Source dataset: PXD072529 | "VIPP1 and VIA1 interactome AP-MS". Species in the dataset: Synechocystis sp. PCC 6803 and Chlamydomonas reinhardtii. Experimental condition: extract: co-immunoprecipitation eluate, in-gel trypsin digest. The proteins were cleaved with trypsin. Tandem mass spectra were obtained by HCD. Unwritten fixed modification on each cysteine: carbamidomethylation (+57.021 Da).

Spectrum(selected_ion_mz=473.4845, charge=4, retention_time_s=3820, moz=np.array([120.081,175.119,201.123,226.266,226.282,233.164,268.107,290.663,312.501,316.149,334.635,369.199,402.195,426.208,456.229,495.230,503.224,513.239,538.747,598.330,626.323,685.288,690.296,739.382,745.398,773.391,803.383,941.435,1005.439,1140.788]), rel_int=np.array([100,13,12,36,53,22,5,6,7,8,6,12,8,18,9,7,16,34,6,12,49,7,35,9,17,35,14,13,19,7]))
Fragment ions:
175.12  y1
369.20  y3
456.23  y4
690.30  y6
803.38  y7
402.20  y7++
1005.44  y9
503.22  y9++
426.21  b4
513.24  b5
626.32  b6
773.39  b7
739.38  y7-CH4SO
941.44  y9-CH4SO
495.23  b5-H2O
598.33  a6
745.40  a7
201.12  internal-SL
316.15  internal-DSL
120.08  immonium F
Suggested sequence: GRPDSLFLSDISM(+15.99)SGHR, 99%
Modifications: oxidation on M13
Monoisotopic mass: 1889.9054 Da
Mass error: +1.8 ppm
Backbone bonds with an ion: 10 of 16
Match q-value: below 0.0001
Observed mass: 1889.909 Da
Order taken from the database: G1-D4, S9-D10, S12-M13, G15-H16